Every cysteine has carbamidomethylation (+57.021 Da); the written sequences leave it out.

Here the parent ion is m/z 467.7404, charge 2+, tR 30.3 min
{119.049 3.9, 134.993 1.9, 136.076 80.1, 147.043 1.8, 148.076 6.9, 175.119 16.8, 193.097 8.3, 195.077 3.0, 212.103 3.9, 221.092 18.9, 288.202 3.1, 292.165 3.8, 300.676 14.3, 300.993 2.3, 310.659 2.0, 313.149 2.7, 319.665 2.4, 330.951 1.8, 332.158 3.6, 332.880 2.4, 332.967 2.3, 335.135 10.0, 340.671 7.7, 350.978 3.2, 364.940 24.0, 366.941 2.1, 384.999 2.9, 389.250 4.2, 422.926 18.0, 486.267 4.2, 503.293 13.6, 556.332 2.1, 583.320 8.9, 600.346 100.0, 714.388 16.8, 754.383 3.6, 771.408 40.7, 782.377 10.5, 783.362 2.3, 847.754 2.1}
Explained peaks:
mz,ion
175.119,y1+ +R
288.202,y2+ +L
389.250,y3+ +T
503.293,y4+ +N
600.346,y5+ +P
300.676,y5++
714.388,y6+ +N
771.408,y7+ +G
221.092,b2+ +YG
335.135,b3+ +N
486.267,y4-NH3+
583.320,y5-NH3+
292.165,y5-NH3++
754.383,y7-NH3+
193.097,a2+
212.103,int(NP)
313.149,int(PNT)
136.076,imm Y
Candidate: YGNPNTLR
Conf.: confident, 99%
Elemental formula: C40H63N13O13; Calculated mass: 933.4668 Da; Error: -0.6 ppm; Explained intensity: 76%; Bond coverage: 7 of 7; Source protein: Tubulin-specific chaperone C (TBCC, Q15814); Residues: 219-226; Species: Homo sapiens; Precursor neutral mass: 933.466 Da; Order taken from the database: none

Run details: Organism of origin: Homo sapiens. These are HCD spectra.